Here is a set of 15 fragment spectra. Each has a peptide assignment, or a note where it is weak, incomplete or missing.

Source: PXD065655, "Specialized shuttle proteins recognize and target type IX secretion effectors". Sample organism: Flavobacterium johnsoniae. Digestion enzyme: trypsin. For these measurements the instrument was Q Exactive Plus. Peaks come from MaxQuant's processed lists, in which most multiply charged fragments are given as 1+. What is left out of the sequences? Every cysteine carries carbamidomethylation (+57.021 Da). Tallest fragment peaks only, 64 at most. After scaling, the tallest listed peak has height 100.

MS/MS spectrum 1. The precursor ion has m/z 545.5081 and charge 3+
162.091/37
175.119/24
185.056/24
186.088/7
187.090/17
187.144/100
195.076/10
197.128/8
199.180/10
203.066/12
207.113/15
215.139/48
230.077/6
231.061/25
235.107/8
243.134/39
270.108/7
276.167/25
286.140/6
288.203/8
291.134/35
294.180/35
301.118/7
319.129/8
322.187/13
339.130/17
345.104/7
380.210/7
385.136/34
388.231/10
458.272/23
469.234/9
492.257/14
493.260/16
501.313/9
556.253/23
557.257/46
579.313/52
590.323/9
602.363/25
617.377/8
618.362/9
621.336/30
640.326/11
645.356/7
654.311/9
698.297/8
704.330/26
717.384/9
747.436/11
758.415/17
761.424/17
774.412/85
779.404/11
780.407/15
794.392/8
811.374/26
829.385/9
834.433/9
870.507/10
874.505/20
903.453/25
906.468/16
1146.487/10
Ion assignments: nothing assigned
Peptide matches: unidentified
Precursor neutral mass: 1633.502 Da

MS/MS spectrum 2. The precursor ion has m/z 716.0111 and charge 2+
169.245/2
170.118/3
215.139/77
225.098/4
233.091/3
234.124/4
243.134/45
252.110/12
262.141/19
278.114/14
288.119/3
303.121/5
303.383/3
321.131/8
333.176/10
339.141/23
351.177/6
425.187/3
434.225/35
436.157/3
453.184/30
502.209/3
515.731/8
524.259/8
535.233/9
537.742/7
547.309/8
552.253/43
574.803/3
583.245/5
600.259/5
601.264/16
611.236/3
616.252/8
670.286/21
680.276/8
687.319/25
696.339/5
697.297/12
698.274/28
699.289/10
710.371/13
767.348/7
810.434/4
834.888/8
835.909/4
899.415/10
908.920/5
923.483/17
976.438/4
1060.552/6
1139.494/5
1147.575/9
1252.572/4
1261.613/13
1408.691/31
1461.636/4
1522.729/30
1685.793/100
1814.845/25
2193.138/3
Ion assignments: nothing assigned
Peptide matches: not identified
Precursor neutral mass: 1430.008 Da

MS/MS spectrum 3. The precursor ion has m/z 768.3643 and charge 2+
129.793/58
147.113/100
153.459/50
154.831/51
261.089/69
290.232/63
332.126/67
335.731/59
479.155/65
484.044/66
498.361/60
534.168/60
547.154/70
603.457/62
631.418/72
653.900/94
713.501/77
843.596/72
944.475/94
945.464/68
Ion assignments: nothing assigned
Peptide matches: no reliable match
Precursor neutral mass: 1534.714 Da

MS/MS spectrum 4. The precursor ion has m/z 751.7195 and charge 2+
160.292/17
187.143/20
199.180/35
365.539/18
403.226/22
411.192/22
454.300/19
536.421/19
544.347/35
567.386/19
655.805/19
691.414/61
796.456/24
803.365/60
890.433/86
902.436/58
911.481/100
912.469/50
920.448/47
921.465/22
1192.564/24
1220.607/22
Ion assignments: nothing assigned
Peptide matches: unknown
Precursor neutral mass: 1501.424 Da

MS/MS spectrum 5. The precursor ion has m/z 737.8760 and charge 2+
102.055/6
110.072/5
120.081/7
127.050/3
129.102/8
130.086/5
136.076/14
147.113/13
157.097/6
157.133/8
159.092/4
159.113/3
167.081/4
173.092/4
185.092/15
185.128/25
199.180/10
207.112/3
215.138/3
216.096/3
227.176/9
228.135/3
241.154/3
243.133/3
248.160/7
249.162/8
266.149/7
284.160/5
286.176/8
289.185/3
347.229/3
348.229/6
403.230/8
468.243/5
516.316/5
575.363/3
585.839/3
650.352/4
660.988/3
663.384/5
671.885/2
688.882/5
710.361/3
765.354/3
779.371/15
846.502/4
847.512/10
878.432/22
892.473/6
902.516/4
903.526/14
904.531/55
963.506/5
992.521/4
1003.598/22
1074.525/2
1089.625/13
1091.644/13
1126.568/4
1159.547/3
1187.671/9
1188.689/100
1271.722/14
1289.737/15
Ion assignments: nothing assigned
Peptide matches: none found
Precursor neutral mass: 1473.737 Da

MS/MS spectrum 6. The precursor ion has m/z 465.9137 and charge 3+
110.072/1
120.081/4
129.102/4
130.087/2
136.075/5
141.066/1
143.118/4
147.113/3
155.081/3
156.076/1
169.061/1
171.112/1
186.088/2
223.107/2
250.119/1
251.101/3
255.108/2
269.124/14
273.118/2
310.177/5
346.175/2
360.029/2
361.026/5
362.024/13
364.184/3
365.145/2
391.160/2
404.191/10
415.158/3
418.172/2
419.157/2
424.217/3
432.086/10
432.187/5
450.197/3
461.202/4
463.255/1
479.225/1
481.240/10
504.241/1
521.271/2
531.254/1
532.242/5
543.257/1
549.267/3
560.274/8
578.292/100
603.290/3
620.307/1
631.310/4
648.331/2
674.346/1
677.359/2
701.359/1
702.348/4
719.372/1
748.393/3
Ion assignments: 129.102 (y1-H2O+) | 130.087 (y1-NH3+) | 136.075 (immonium Y) | 143.118 (internal GL-CO) | 147.113 (y1+) | 171.112 (internal GL) | 432.187 (internal PYNG) | 481.240 (y4+) | 578.292 (y5+) | 631.310 (b5-NH3+) | 648.331 (b5+) | 674.346 (y6-NH3+) | 748.393 (y7+)
Peptide matches: {"LEYKNGLPYNGK": "90%"}
Explained intensity: 50%
Protein: Antitoxin component YwqK of the YwqJK toxin-antitoxin module (BKM63_04965, A0A1J7BY63)
Position in protein: 451-462
Taxon: Flavobacterium johnsoniae
Precursor neutral mass: 1394.719 Da

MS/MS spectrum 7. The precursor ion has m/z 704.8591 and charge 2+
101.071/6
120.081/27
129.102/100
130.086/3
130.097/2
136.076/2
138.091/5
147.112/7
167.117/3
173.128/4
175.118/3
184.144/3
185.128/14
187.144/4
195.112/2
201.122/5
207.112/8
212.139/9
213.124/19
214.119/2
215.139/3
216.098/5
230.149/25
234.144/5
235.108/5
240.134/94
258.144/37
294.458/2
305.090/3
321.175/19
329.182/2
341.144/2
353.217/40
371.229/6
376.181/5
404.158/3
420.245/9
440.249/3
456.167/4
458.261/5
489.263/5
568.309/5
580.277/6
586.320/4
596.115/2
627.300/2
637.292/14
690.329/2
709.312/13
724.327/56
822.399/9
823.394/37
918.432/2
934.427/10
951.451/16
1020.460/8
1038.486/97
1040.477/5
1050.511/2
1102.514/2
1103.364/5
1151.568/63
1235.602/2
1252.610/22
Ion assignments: 101.071 (immonium Q) | 129.102 (y1-H2O+) | 130.086 (y1-NH3+) | 147.112 (y1+) | 230.149 (a2+) | 234.144 (y2+) | 240.134 (b2-H2O+) | 258.144 (b2+) | 329.182 (internal AEK) | 918.432 (b8+) | 1151.568 (y10+)
Peptide matches: {"KEM(+15.99)QINSAEKSK": "90%"}
Explained intensity: 38%
Protein: Uncharacterized conserved protein, implicated in type VI secretion and phage assembly (SAMN05444388_104323, A0A1M5MV99)
Position in protein: 589-600
Taxon: Flavobacterium johnsoniae
Precursor neutral mass: 1407.704 Da

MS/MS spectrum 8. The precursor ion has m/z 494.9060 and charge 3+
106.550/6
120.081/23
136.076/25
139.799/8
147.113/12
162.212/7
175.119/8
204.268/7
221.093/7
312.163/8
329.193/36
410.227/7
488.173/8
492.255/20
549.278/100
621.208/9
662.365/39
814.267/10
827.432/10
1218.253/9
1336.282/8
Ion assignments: 120.081 (immonium F) | 136.076 (immonium Y) | 175.119 (y1+) | 221.093 (internal GY) | 312.163 (y3-NH3+) | 329.193 (y3+) | 488.173 (b4-H2O+) | 492.255 (y4+) | 549.278 (y5+) | 662.365 (y6+)
Peptide matches: {"ENDFAMILGYPGR": "90%"}
Explained intensity: 75%
Precursor neutral mass: 1481.696 Da

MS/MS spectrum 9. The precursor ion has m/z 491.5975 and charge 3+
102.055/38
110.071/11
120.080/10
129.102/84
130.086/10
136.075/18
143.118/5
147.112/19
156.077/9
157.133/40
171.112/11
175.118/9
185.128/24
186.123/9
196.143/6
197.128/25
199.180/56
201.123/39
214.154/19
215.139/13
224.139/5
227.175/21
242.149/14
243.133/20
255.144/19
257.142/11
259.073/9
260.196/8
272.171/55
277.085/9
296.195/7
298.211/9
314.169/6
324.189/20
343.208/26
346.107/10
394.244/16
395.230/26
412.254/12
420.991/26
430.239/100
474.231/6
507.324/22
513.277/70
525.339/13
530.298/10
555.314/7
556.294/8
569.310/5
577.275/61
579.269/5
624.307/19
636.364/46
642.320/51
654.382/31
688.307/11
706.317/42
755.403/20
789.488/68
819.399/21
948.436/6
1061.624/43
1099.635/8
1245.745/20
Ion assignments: 102.055 (immonium E) | 175.118 (y1+) | 214.154 (a2+) | 224.139 (b2-H2O+) | 242.149 (b2+) | 255.144 (y2-NH3+) | 272.171 (y2+) | 314.169 (internal ALE) | 324.189 (b3-NH3+) | 343.208 (y3+) | 394.244 (b4-H2O+) | 395.230 (b4-NH3+) | 412.254 (b4+) | 430.239 (y4+) | 507.324 (b5-H2O+) | 513.277 (y5-CH4SO+) | 525.339 (b5+) | 577.275 (y5+) | 636.364 (b6-H2O+) | 642.320 (y6-CH4SO+) | 654.382 (b6+) | 688.307 (y6-H2O+) | 706.317 (y6+) | 755.403 (y7-CH4SO+) | 819.399 (y7+) | 948.436 (y8+)
Peptide matches: {"QIVALEIEM(+15.99)SAPR": "99%"}
Explained intensity: 51%
Protein: Endothelin-converting enzyme/putative endopeptidase (SAMN05444388_108136, A0A1M5RHI3)
Position in protein: 240-252
Taxon: Flavobacterium johnsoniae
Precursor neutral mass: 1471.771 Da

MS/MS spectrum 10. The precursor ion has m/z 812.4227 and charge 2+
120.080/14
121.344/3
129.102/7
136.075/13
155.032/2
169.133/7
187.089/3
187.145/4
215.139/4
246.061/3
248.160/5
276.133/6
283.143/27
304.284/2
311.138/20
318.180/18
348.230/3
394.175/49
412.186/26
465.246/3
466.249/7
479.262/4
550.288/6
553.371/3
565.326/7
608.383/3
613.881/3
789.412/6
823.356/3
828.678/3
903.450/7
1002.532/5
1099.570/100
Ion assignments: 120.080 (immonium F) | 129.102 (y1-H2O+) | 136.075 (immonium Y) | 187.145 (internal TI-CO) | 215.139 (internal TI) | 283.143 (a2+) | 311.138 (b2+) | 394.175 (b3-H2O+) | 412.186 (b3+) | 550.288 (y11++) | 789.412 (y8+) | 903.450 (y9+) | 1099.570 (y11+)
Peptide matches: {"FYTIPVNGGNATEIK": "90%"}
Explained intensity: 75%
Protein: Peptidase S9, prolyl oligopeptidase active site domain protein (Fjoh_0636, A5FM97)
Position in protein: 63-77
Taxon: Flavobacterium johnsoniae
Precursor neutral mass: 1622.831 Da

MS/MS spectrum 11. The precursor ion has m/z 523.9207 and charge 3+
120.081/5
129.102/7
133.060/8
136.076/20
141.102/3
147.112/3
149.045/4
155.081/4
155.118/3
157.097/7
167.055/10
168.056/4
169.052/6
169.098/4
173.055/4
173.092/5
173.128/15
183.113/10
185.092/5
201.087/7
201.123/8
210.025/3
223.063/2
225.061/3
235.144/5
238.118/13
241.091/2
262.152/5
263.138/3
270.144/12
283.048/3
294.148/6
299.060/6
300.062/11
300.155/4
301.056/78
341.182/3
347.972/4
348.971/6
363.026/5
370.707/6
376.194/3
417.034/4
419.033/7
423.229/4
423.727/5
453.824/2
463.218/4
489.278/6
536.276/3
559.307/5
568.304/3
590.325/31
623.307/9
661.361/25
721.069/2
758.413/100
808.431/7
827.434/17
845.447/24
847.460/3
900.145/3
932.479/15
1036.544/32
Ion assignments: 129.102 (y1-H2O+) | 136.076 (immonium Y) | 147.112 (y1+) | 173.092 (a2+) | 201.087 (b2+) | 294.148 (y2+) | 300.155 (b3+) | 463.218 (b4+) | 536.276 (y4+) | 559.307 (y5-CH4SO+) | 623.307 (y5+)
Peptide matches: {"EAVYVAENASLEM(+15.99)K": "90%"}
Explained intensity: 11%
Precursor neutral mass: 1568.740 Da

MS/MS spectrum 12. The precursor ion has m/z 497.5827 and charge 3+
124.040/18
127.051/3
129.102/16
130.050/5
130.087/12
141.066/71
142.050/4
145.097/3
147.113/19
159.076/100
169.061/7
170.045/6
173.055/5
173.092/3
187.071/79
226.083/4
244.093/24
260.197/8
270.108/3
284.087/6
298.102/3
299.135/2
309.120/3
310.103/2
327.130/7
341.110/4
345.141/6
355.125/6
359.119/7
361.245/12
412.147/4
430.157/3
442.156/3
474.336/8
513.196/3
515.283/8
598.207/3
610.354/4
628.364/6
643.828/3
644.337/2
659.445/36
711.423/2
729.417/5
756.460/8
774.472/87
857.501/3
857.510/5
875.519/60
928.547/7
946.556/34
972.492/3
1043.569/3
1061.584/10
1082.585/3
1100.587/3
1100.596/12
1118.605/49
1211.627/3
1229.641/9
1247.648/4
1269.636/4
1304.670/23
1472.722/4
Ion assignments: 129.102 (y1-H2O+) | 130.087 (y1-NH3+) | 147.113 (y1+) | 226.083 (b2-H2O+) | 244.093 (b2+) | 260.197 (y2+) | 327.130 (b3-H2O+) | 345.141 (b3+) | 1229.641 (y11-H2O+) | 1247.648 (y11+)
Peptide matches: {"ENTSNLSEDQLIK": "90%"}
Explained intensity: 12%
Protein: ATP-dependent Clp protease ATP-binding subunit ClpA (SAMN05444388_104303, A0A1M5MU21)
Position in protein: 418-430
Taxon: Flavobacterium johnsoniae
Precursor neutral mass: 1489.726 Da

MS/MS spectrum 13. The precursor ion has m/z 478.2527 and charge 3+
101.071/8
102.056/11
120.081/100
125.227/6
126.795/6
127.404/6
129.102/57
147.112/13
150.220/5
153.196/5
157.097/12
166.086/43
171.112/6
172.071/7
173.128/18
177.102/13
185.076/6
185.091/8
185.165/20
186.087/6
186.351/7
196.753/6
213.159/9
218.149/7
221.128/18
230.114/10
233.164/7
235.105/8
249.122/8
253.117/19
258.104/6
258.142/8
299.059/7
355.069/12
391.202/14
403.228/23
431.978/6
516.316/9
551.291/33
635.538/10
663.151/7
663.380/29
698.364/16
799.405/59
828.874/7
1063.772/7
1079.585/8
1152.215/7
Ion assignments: 101.071 (immonium Q) | 120.081 (immonium F) | 129.102 (y1-H2O+) | 147.112 (y1+) | 230.114 (b2+) | 516.316 (y5+)
Peptide matches: {"TQPVTFDQALQGK": "90%"}
Explained intensity: 27%
Protein: SusC/RagA family TonB-linked outer membrane protein (BKM63_14230, A0A1J7BTA2)
Position in protein: 143-155
Taxon: Flavobacterium johnsoniae
Precursor neutral mass: 1431.736 Da

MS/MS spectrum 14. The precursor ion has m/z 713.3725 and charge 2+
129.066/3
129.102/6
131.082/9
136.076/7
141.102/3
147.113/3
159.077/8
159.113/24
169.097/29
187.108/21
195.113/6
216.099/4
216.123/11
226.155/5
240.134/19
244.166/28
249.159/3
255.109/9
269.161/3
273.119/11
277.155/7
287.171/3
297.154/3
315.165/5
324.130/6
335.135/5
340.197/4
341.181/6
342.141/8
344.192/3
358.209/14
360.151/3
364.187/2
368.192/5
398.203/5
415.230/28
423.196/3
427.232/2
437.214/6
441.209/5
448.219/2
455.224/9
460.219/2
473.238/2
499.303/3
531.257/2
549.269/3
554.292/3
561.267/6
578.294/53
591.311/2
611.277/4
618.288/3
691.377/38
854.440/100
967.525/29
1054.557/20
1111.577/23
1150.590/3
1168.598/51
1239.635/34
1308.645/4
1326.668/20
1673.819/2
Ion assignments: 129.066 (internal AG) | 129.102 (y1-H2O+) | 131.082 (internal SA-CO) | 136.076 (immonium Y) | 147.113 (y1+) | 159.077 (internal SA) | 159.113 (a2+) | 169.097 (b2-H2O+) | 187.108 (b2+) | 216.099 (internal SAG) | 226.155 (y2-H2O+) | 240.134 (b3-H2O+) | 244.166 (y2+) | 249.159 (internal IY-CO) | 273.119 (internal SAGG) | 277.155 (internal IY) | 287.171 (a4+) | 297.154 (b4-H2O+) | 315.165 (b4+) | 335.135 (internal YGN) | 340.197 (y3-H2O+) | 341.181 (y3-NH3+) | 358.209 (y3+) | 364.187 (internal SIY) | 398.203 (y4-NH3+) | 415.230 (y4+) | 441.209 (b6-H2O+) | 448.219 (internal IYGN) | 554.292 (b7-H2O+) | 561.267 (y5-NH3+) | 578.294 (y5+) | 691.377 (y6+) | 854.440 (y7+) | 967.525 (y8+) | 1054.557 (y9+) | 1111.577 (y10+) | 1150.590 (y11-H2O+) | 1168.598 (y11+) | 1239.635 (y12+) | 1308.645 (y13-H2O+) | 1326.668 (y13+)
Peptide matches: {"VSAGGSIYIYGNPK": "99%"}
Explained intensity: 87%
Protein: Putative auto-transporter adhesin, head GIN domain (SAMN05444388_101928, A0A1M5HMU5)
Position in protein: 193-206
Taxon: Flavobacterium johnsoniae
Precursor neutral mass: 1424.730 Da

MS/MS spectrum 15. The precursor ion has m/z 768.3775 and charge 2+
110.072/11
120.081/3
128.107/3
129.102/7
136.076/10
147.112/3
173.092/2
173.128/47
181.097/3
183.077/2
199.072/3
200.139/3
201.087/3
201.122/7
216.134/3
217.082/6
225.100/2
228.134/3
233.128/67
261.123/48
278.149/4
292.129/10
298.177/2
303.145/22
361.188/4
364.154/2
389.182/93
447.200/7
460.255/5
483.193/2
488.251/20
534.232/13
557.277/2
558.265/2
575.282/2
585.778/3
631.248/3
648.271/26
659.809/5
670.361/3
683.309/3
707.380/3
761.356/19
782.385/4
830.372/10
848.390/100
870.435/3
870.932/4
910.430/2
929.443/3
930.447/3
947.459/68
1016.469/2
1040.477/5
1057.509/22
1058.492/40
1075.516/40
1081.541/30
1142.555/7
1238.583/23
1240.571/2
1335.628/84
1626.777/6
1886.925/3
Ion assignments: nothing assigned
Peptide matches: no confident match
Precursor neutral mass: 1534.740 Da